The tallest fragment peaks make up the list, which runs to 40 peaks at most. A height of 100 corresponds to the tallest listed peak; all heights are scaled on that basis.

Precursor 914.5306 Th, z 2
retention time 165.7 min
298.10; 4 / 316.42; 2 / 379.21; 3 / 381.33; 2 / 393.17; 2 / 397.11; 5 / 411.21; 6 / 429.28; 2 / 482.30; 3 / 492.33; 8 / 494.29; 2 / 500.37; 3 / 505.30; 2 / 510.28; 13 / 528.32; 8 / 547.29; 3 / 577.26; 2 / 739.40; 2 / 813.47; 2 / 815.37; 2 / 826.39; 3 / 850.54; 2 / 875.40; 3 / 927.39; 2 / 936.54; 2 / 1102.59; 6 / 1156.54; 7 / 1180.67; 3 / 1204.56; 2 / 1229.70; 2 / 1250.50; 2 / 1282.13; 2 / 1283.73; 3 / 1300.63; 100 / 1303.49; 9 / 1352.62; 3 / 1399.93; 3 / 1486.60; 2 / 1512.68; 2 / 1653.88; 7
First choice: TITLVPTGGLTNIAMAVR, probability 99%
Mods: none; Precursor error: +9.8 ppm; Share of listed intensity explained: 68%; Bond coverage: 7 of 17; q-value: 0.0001
Peak assignments: {"b3-H2O+": 298.10, "b4-H2O+": 411.21, "b4+": 429.28, "a5+": 500.37, "b5-H2O+": 510.28, "b5+": 528.32, "y5+": 547.29, "y8+": 875.40, "y11+": 1102.59, "y13-NH3+": 1283.73, "y13+": 1300.63, "b14+": 1352.62, "y14+": 1399.93, "b17+": 1653.88}

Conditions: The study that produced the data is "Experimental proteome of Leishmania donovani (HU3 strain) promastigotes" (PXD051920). Material from Leishmania donovani was analysed. Sample details: strain: HU3; material: promastigote cells; time: mid-logarithmic growth phase; medium: RPMI with 10% fetal bovine serum and hemin. Digestion was done with trypsin. Measurements were performed with LTQ Orbitrap Velos as the instrument. The fragment scans are low resolution (about ±0.5 m/z).